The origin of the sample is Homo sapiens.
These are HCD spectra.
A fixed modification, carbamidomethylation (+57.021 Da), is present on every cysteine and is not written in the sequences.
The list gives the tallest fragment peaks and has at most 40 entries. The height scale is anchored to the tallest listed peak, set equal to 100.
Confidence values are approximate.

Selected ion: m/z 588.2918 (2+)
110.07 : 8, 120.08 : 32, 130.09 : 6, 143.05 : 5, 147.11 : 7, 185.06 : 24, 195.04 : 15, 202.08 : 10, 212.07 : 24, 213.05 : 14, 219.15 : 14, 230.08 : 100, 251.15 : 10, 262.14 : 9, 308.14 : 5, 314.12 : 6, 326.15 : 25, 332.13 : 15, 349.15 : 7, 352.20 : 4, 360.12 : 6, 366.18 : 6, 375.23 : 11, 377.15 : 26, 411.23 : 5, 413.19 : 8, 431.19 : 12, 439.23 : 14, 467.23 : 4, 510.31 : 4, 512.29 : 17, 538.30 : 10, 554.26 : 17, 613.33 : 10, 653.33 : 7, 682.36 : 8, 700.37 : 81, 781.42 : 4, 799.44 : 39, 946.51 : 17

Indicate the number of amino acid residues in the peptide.
The peptide is 10 residues long.

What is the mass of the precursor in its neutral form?
Multiplying (m/z − 1.00728) by 2 gives a neutral mass of 1174.569 Da.

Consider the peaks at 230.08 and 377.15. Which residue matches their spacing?
The distance between the peaks is 147.07, which fits the residue mass of phenylalanine (F), 147.07.

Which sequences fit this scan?
1) DNFVSTHLDK, probability 0.99

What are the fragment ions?
110.07 → H immonium
120.08 → F immonium
130.09 → y1-NH3
147.11 → y1
202.08 → a2
212.07 → b2-H2O
213.05 → b2-NH3
230.08 → b2
251.15 → internal HL
262.14 → y2
308.14 → internal STH-H2O
326.15 → internal STH
349.15 → a3
352.20 → internal THL
360.12 → b3-NH3
366.18 → internal HLD
375.23 → y3
377.15 → b3
439.23 → internal STHL
467.23 → internal THLD
512.29 → y4
613.33 → y5
682.36 → y6-H2O
700.37 → y6
781.42 → y7-H2O
799.44 → y7
946.51 → y8

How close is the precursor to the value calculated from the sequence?
The calculated m/z comes out at 588.2882, for an error of +6.1 ppm.

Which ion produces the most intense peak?
The peak at m/z 230.08 is the ion b2, which here means the first 2 residues (DN), charge 1+.

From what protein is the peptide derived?
Biorientation of chromosomes in cell division protein 1 (BOD1, Q96IK1), residues 90 to 99; number of other genes with the same peptide: 1.